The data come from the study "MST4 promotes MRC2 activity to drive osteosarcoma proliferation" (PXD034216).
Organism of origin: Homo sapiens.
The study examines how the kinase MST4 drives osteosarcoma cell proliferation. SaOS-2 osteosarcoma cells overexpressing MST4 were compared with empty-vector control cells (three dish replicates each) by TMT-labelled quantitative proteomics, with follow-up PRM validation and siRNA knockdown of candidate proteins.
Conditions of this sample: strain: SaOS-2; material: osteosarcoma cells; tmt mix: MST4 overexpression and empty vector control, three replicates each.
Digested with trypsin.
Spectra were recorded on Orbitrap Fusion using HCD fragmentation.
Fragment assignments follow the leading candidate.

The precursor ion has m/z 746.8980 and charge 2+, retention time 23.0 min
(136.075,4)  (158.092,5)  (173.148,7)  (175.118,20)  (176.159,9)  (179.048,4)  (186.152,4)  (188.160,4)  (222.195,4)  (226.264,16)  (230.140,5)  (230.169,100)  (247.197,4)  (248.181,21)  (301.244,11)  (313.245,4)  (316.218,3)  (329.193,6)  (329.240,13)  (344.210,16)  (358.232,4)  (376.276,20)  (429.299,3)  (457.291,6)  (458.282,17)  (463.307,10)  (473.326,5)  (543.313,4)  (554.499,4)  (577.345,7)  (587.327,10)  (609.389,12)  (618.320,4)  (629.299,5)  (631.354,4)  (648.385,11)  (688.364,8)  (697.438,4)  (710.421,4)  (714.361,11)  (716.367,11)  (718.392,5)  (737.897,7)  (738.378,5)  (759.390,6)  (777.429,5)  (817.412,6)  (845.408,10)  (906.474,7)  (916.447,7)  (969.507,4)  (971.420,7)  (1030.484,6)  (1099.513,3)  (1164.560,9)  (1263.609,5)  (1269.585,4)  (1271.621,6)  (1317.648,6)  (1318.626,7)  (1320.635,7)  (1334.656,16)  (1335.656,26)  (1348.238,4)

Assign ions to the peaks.
* 376.276 = y1
* 463.307 = y2
* 577.345 = y3
* 648.385 = y4
* 777.429 = y5
* 906.474 = y6
* 1164.560 = y8
* 329.240 = b1
* 458.282 = b2
* 587.327 = b3
* 716.367 = b4
* 845.408 = b5
* 916.447 = b6
* 1030.484 = b7
* 631.354 = y4-NH3
* 1099.513 = b8-H2O
* 301.244 = a1
* 817.412 = a5
* 737.897 = precursor-H2O++
* 738.378 = precursor-NH3++
* 230.169 = tag ion

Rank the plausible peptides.
1. (+229.16)-VEEEEANSK(+229.16) (confidence 0.99)

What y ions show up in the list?
y1, y2, y3, y4, y5, y6 and y8.

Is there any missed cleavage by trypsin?
No, none.

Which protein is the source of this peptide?
Transmembrane and coiled-coil domain-containing protein 3 (TMCO3, Q6UWJ1), residues 220 to 228.